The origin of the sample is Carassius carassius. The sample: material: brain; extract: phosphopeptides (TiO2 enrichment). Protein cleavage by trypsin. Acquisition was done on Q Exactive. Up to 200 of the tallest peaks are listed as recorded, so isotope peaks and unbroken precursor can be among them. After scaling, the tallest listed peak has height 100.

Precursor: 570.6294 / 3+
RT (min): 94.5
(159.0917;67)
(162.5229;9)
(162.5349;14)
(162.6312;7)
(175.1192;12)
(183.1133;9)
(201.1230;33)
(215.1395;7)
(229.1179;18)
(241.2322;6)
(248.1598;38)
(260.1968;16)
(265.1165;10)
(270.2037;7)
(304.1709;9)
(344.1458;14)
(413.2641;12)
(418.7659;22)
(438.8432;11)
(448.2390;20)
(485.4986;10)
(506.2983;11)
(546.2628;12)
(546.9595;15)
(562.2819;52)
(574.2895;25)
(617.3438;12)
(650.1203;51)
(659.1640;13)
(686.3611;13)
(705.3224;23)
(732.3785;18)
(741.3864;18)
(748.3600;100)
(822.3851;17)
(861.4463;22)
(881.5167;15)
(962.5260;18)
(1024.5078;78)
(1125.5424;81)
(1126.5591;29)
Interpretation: IDDLKTYLWNAETK
P(correct): 99%
Alternative assignments: -
Modified residues: none | Molecular formula: C78H120N18O25 | Backbone bonds with an ion: 8 of 13 | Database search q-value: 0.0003 | Measured neutral mass: 1708.866 Da
Labelled peaks: y2+ = 248.1598, y4+ = 448.2390, y5+ = 562.2819, y6+ = 748.3600, y7+ = 861.4463, y8+ = 1024.5078, y12++ = 741.3864, b2+ = 229.1179, b3+ = 344.1458, b8+ = 962.5260, y12-H2O++ = 732.3785, a2+ = 201.1230, int(TY) = 265.1165, int(LKTY) = 506.2983, imm. W = 159.0917